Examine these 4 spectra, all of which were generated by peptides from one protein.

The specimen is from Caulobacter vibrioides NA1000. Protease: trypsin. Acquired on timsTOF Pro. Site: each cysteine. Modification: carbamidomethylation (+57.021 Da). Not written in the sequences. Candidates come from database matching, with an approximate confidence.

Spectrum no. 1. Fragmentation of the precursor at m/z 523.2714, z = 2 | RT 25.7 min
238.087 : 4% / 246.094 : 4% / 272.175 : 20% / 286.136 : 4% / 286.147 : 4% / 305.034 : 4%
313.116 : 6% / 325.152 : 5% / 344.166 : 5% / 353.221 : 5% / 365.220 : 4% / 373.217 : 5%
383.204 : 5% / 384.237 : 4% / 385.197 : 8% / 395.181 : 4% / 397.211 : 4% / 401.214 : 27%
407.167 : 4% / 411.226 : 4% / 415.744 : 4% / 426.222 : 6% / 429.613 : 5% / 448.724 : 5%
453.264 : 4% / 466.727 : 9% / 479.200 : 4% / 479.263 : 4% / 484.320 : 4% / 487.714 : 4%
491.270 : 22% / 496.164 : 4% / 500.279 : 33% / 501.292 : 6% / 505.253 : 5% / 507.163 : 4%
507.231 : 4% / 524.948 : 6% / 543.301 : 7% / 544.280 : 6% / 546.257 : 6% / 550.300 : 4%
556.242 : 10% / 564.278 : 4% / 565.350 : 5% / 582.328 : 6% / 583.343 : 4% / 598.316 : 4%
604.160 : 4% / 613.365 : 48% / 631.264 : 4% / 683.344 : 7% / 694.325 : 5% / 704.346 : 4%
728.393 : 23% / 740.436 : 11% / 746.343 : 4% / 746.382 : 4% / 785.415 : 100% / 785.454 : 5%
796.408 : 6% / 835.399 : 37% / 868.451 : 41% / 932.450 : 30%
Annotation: y2 +PR 272.175, y3 +E 401.214, y4 +V 500.279, y5 +L 613.365, y6 +D 728.393, y7 +G 785.415, y8 +M[+15.9949] 932.450, y8++ 466.727, b5 546.257, y3-H2O 383.204, y8-CH4SO 868.451, prec-CH4SO++ 491.270
First choice: LM[+15.9949]GDLVEPR
Reliability: near certain
Also possible: n/a

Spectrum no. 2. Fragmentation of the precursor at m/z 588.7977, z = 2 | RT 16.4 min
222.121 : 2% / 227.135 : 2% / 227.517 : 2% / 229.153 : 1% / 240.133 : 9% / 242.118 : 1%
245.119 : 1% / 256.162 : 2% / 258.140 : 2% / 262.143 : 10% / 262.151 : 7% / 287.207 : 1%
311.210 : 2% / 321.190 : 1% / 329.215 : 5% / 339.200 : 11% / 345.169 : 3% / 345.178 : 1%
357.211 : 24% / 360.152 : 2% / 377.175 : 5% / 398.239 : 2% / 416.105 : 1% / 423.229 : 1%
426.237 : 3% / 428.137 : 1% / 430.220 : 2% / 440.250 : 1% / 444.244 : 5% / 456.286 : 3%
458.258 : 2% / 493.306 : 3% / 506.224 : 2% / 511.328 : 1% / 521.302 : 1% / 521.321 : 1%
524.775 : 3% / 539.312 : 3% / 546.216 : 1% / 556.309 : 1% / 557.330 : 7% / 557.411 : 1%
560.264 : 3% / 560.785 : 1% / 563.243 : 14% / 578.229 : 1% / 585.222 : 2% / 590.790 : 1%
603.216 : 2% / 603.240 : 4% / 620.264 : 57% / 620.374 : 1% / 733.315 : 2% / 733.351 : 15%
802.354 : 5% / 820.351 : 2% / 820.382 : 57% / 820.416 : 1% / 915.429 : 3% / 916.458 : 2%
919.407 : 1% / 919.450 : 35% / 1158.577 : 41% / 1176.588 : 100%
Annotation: y2 +SR 262.151, y3 +D 377.175, y4 +E 506.224, y5 +G 563.243, y6 +G 620.264, y7 +L 733.351, y8 +S 820.382, y9 +V 919.450, b2 +EK 258.140, b3 +V 357.211, b4 +S 444.244, b5 +L 557.330, b9 915.429, y3-NH3 360.152, y5-NH3 546.216, y6-NH3 603.240, y8-H2O 802.354, b2-H2O 240.133, b3-H2O 339.200, b4-H2O 426.237, b5-H2O 539.312, a3 329.215, prec 1176.588
First choice: EKVSLGGEDSR
Reliability: near certain
Also possible: n/a

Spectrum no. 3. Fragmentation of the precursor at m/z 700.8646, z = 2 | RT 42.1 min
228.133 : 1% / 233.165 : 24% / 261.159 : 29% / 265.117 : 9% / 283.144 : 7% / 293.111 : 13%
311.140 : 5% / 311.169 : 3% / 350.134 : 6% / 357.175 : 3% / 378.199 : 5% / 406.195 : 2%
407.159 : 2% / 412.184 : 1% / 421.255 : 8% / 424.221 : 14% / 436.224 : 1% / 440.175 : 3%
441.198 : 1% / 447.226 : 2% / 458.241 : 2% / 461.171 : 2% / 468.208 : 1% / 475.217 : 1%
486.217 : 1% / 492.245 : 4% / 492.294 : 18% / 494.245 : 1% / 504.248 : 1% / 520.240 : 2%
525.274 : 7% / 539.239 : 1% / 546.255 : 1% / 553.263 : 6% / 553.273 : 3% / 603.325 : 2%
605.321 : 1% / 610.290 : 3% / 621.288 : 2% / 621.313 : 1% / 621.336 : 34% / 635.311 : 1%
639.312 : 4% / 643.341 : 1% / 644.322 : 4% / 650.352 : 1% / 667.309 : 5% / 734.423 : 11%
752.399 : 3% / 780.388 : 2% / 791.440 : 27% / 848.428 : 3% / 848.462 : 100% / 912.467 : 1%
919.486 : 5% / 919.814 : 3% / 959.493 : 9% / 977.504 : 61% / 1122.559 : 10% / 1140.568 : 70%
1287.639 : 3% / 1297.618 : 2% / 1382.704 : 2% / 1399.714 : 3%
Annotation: y3 +FVR 421.255, y4 +A 492.294, y5 +E 621.336, y6 +I 734.423, y7 +G 791.440, y8 +G 848.462, y9 +E 977.504, y10 +Y 1140.568, y11 +F 1287.639, y11++ 644.322, b2 +LF 261.159, b3 +Y 424.221, b4 +E 553.263, b5 +G 610.290, b6 +G 667.309, b7 +I 780.388, y5-H2O 603.325, y9-H2O 959.493, y10-H2O 1122.559, y11-H2O++ 635.311, a2 233.165, a4 525.274, a6 639.312, a7 752.399, internal-GGI 228.133, internal-YE-CO 265.117, internal-FY-CO 283.144, internal-YE 293.111, internal-FY 311.140, internal-YEG 350.134, internal-EGGI 357.175, internal-YEGG 407.159, internal-EAFV 447.226
First choice: LFYEGGIEAFVR
Reliability: near certain
Also possible: n/a

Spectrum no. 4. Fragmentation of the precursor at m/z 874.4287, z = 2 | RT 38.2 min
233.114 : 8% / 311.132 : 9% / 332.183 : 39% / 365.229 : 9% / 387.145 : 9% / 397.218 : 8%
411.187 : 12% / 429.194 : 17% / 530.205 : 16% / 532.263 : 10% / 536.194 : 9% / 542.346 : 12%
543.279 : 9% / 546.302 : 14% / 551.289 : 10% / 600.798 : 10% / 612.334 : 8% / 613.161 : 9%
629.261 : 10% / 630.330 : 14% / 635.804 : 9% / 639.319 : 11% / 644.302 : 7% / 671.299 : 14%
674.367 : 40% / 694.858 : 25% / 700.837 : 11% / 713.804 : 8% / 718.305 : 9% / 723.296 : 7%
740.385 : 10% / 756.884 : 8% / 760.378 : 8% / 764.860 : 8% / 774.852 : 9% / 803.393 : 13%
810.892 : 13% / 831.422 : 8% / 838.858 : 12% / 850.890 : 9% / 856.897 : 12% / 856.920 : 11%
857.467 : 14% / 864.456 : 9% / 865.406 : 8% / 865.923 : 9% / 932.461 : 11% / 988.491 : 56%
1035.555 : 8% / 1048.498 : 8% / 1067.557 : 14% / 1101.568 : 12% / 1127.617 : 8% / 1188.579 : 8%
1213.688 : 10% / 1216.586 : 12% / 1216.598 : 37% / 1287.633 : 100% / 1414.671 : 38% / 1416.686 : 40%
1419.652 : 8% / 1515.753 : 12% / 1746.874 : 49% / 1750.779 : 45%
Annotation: y2 +DV 233.114, y3 +V 332.183, y5 +AE 532.263, y7 +LD 760.378, y8 +A 831.422, b4 546.302, b5 +Q 674.367, b6 +E 803.393, b8 +NA 988.491, b9 +L 1101.568, b9++ 551.289, b10 +D 1216.598, b11 +A 1287.633, b12 +E 1416.686, b13 +V 1515.753, b11-NH3++ 635.804, prec-NH3++ 865.923
First choice: REFIQENALDAEVDV
Reliability: near certain
Also possible: n/a

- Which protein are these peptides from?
  DNA gyrase subunit B (gyrB, B8GXQ0).

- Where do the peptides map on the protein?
  LFYEGGIEAFVR (233-244), EKVSLGGEDSR (323-333), LMGDLVEPR (782-790), REFIQENALDAEVDV (791-805).

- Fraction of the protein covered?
  The peptides include 47 of the 805 residues of the protein (6%).